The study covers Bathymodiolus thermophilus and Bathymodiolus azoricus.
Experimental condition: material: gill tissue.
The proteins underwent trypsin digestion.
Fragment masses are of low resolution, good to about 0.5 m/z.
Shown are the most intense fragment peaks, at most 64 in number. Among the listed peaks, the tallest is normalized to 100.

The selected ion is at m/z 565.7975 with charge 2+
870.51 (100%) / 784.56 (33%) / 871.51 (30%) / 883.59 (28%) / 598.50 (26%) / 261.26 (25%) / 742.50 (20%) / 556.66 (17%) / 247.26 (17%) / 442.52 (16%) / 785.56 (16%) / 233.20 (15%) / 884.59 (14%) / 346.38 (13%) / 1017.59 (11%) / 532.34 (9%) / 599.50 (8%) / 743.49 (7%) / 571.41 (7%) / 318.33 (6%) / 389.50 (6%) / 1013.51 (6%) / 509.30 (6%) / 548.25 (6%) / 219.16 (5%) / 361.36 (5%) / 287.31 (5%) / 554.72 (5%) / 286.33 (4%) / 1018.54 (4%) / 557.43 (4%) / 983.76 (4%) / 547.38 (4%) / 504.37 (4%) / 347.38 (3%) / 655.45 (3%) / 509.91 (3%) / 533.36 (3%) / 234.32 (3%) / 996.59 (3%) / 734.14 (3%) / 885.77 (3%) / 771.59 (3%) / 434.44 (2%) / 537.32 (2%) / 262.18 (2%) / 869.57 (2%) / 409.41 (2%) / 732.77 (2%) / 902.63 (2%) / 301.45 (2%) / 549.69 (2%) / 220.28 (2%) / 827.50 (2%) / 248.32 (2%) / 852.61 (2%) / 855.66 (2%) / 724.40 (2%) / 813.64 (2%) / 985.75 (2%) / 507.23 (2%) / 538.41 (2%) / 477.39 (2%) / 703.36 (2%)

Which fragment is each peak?
y8 at 870.51, y8 13C at 871.51, b2 at 261.26, y6 at 742.50, p-H2O(2+) at 556.66, a2 at 233.20, y9 at 1017.59, y6 13C at 743.49, b3 at 318.33, a4 at 361.36, y9 13C at 1018.54, y5 at 655.45, b8 at 869.57, y3 at 409.41

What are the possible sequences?
  IFGASVFFDK | 99%

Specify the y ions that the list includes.
y3, y5, y6, y8 and y9.

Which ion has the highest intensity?
The ion at m/z 870.51 is y8, corresponding to the last 8 residues (GASVFFDK), charge 1+.

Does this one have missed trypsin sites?
Count: 0.

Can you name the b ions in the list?
b2, b3 and b8.